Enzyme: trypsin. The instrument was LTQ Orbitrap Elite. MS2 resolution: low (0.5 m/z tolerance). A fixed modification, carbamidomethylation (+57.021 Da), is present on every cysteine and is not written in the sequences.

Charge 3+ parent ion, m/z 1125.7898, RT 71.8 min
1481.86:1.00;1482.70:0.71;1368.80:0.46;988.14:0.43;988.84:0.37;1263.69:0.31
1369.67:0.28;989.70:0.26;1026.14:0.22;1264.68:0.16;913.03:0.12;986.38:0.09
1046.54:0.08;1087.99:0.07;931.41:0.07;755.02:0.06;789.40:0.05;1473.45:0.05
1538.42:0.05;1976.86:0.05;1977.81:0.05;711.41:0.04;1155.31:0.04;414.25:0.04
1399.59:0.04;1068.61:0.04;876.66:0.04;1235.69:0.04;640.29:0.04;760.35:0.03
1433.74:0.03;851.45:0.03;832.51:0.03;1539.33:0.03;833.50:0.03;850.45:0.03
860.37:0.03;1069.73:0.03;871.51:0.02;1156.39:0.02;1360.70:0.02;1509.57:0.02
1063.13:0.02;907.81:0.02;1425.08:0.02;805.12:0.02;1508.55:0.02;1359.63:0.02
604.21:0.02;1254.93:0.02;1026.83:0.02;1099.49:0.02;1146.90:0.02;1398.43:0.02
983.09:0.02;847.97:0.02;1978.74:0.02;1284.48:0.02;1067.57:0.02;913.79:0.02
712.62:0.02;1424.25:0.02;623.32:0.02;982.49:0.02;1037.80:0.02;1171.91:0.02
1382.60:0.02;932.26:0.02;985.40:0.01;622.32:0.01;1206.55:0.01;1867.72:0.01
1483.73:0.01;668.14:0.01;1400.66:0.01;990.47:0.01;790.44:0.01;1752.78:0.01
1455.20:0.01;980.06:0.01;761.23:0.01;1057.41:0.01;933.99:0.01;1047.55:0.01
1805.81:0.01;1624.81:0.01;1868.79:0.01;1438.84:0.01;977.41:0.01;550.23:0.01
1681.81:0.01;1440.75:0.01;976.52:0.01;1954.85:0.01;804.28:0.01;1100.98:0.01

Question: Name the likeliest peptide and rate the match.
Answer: DGQLPEPIGCGCDPQGSVSSQCDAAGQCHCK - 99%

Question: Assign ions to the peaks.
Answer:
* 789.40 = y6
* 860.37 = y7 +A
* 931.41 = y8 +A
* 711.41 = y12^2
* 755.02 = y13^2 +S
* 1976.86 = y18
* 988.84 = y18^2
* 1155.31 = y21^2 +GCD
* 1263.69 = y23^2 +GC
* 1368.80 = y25^2 +PI
* 913.03 = y25^3
* 1481.86 = y27^2 +PE
* 988.14 = y27^3
* 1538.42 = y28^2 +L
* 1026.14 = y28^3
* 1068.61 = y29^3 +Q
* 414.25 = b4
* 640.29 = b6 +PE
* 850.45 = b8 +PI
* 1399.59 = b13
* 1954.85 = b19
* 1046.54 = y9 or y19^2
* 790.44 = y6 iso1
* 932.26 = y8 iso1
* 1400.66 = b13 iso1
* 1977.81 = y18 iso1

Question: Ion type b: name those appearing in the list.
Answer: b4, b6, b8, b13 and b19.

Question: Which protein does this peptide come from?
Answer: Basement membrane-specific heparan sulfate proteoglycan core protein (HSPG2, A0A8C0RAX9), residues 1205 to 1235; the same sequence is also encoded elsewhere (other genes: 1).